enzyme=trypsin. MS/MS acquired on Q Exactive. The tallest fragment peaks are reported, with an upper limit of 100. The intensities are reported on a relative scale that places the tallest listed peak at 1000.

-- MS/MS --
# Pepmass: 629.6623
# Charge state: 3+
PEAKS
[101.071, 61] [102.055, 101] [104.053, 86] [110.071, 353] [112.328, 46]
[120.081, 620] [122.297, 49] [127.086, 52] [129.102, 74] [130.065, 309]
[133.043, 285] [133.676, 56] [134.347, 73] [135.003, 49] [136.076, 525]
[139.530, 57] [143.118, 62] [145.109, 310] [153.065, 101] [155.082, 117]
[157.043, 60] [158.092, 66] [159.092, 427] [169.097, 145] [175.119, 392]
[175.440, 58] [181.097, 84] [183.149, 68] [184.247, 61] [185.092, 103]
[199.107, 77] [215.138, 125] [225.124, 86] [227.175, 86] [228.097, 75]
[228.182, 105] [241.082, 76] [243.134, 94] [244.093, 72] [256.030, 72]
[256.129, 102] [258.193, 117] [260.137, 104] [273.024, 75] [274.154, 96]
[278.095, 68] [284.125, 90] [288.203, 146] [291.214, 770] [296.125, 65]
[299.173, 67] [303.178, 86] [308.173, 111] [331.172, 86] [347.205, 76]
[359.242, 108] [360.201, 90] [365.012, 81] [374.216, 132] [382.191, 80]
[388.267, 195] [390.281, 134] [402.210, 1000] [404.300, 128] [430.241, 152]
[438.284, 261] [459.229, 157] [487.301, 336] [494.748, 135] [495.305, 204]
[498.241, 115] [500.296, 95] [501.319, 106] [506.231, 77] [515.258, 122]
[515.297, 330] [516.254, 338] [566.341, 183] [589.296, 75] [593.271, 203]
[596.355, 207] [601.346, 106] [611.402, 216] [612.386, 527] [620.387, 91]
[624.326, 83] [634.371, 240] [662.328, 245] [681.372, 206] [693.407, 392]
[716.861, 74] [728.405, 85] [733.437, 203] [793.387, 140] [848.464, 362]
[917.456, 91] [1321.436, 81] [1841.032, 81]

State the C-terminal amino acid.
Residue: lysine (K).

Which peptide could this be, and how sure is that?
1) [iTRAQ4plex]-TIQFVDWC[Carbamidomethyl]PTGFK[iTRAQ4plex]	0.99

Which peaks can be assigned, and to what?
291.214: y1, 120.081: F immonium, 159.092: W immonium, 693.407: y5, 848.464: b6, 487.301: b3, 145.109: cleaved tag, 133.043: C(cam) immonium, 438.284: y2, 634.371: b4, 596.355: y4, 495.305: y3, 733.437: b5, 359.242: b2, 256.129: int. PTG, 347.205: y5^2, 101.071: Q immonium

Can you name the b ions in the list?
b2, b3, b4, b5 and b6.